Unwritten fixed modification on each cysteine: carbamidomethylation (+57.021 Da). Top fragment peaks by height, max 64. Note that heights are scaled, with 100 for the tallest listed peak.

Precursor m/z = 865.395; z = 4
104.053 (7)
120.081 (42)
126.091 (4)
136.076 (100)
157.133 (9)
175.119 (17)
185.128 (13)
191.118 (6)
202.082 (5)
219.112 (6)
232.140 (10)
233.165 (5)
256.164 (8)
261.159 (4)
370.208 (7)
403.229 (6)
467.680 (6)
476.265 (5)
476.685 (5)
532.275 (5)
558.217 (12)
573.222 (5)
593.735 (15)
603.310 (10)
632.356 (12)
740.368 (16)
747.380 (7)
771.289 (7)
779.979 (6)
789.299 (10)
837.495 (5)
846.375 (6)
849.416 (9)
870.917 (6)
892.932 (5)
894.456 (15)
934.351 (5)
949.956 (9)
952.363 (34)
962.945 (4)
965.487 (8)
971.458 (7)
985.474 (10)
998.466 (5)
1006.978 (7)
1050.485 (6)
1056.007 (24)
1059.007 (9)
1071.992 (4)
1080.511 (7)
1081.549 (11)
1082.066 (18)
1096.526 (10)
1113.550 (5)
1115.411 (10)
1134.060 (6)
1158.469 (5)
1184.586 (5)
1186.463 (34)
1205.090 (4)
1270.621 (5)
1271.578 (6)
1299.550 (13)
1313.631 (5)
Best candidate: ERGDDESYYAIFANSGAEAVEAAMK[Carbamyl]HAELDR (confidence 0.90)
Molecular formula: C146H220N42O54S | Intensity explained: 68% | Organism: Streptomyces coelicolor | Neutral mass: 3457.551 Da
Peak labels:
104.053: immonium M
120.081: immonium F
136.076: immonium Y
157.133: int. AI-CO
175.119: y1
185.128: int. AI
191.118: int. FA-CO
202.082: int. NS
219.112: int. FA
233.165: int. IF-CO
261.159: int. IF
403.229: y3
467.680: b8-H2O++
476.685: b8++
532.275: y4
558.217: b9++
573.222: b5
593.735: b10++
603.310: y5
740.368: y6
771.289: b7-H2O
789.299: b7
870.917: y16++
934.351: b8-H2O
952.363: b8
962.945: y18-NH3++
971.458: y18++
998.466: y19-NH3++
1006.978: y19++
1071.992: y20-NH3++
1080.511: y20++
1096.526: y9-NH3
1113.550: y9
1158.469: a10
1184.586: y10
1186.463: b10
1299.550: b11
1313.631: y11

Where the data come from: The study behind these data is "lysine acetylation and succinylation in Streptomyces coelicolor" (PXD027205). Biological source: Streptomyces coelicolor. The study maps lysine acetylation and succinylation in Streptomyces coelicolor and tests how deleting the sirtuin-type deacylases CobB1 and CobB2 changes them. Wild type was profiled for the acetylome, and wild type, ∆SccobB1 and ∆SccobB2 were quantified in three biological replicates after antibody enrichment of acetylated or succinylated peptides. Experimental condition: strain: M145; material: mycelium cells; medium: TSB with 50 mM glucose; time: log phase, 2 days. Enzymatic digestion was performed using trypsin. Tandem mass spectra were obtained on Q Exactive HF-X by means of HCD fragmentation.